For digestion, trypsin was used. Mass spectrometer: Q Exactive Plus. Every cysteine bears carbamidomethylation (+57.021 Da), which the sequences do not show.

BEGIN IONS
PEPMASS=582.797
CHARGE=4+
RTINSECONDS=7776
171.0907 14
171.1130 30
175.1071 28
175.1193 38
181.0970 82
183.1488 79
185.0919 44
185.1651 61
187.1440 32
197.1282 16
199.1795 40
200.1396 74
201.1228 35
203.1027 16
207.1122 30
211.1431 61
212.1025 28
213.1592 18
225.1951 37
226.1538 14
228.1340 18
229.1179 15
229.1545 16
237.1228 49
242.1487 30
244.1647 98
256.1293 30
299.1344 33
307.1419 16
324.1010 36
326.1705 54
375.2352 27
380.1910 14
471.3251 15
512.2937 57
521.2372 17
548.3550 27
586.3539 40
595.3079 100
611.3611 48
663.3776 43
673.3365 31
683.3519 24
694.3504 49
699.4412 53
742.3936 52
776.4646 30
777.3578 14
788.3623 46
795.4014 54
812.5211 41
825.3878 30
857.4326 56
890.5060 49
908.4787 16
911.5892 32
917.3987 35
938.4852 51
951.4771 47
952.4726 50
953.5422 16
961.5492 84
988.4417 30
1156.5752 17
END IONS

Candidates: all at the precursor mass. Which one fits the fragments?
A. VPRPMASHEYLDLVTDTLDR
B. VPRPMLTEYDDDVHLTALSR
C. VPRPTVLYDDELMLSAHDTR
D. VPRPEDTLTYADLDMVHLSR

D - VPRPEDTLTYADLDMVHLSR.

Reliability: near certain, 99%
Peak annotations:
* 175.12 = y1
* 197.13 = b2
* 375.24 = y3
* 512.29 = y4
* 611.36 = y5
* 694.35 = b6
* 742.39 = y6
* 795.40 = b7
* 857.43 = y7
* 908.48 = b8
* 1156.58 = y10